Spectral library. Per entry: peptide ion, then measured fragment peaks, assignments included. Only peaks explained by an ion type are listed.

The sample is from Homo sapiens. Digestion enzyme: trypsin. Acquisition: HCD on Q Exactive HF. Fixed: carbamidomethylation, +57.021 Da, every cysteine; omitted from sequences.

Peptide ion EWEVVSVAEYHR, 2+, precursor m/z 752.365
| 102.056 | 24 | "a1+"
| 110.072 | 44 | "imm(H)"
| 136.076 | 82 | "imm(Y)"
| 159.092 | 100 | "imm(W)"
| 175.119 | 44 | "y1+"
| 288.133 | 33 | "a2+"
| 298.118 | 49 | "b2-H2O+"
| 316.127 | 34 | "b2+"
| 427.159 | 34 | "b3-H2O+"
| 445.175 | 43 | "b3+"
| 472.243 | 24 | "y8-NH3++"
| 526.231 | 13 | "b4-H2O+"
| 675.327 | 31 | "y5+"
| 774.398 | 17 | "y6+"
| 861.424 | 93 | "y7+"
| 960.489 | 63 | "y8+"
| 1059.563 | 33 | "y9+"
| 1188.597 | 23 | "y10+"
Confidence: 0.99